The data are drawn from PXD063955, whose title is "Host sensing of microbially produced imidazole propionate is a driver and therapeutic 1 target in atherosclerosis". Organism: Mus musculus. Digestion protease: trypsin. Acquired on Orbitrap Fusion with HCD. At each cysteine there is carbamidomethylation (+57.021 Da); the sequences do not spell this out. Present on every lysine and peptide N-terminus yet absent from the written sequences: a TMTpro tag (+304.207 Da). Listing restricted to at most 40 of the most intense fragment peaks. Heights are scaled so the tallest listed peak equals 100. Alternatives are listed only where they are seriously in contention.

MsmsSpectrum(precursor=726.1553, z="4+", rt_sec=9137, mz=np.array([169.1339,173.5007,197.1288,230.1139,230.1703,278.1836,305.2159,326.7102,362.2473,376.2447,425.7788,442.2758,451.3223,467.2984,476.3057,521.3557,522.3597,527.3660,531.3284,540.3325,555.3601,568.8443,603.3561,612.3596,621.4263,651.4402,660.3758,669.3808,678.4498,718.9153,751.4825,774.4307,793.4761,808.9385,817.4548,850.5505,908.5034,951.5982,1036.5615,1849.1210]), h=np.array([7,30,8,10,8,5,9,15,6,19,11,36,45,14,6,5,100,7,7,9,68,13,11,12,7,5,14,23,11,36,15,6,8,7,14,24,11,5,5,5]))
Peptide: HIPVVTQGSNVQSLTQDDGVAK
Reliability: 0.99
Monoisotopic mass: 2900.5853 Da | Mass error: +2.3 ppm | Cleavages seen: 18 of 21 | Protein's organism: Bos taurus | Order taken from the database: Q12-T15
Peak identities: 169.13 = internal PV-CO; 197.13 = internal PV; 230.11 = internal TQ; 278.18 = b2²⁺; 305.22 = intact tag; 326.71 = b3²⁺; 376.24 = b4²⁺; 425.78 = b5²⁺; 442.28 = b1; 451.32 = y1; 467.30 = b6-H2O²⁺; 476.31 = b6²⁺; 522.36 = y2; 527.37 = a2; 531.33 = b7-H2O²⁺; 540.33 = b7²⁺; 555.36 = b2; 568.84 = b8²⁺; 603.36 = b9-H2O²⁺; 612.36 = b9²⁺; 621.43 = y3; 660.38 = b10-H2O²⁺; 669.38 = b10²⁺; 678.45 = y4; 718.92 = b11²⁺; 751.48 = b4; 774.43 = b12-NH3²⁺; 793.48 = y5; 817.45 = b13-H2O²⁺; 850.55 = b5; 908.50 = y6; 951.60 = b6; 1036.56 = y7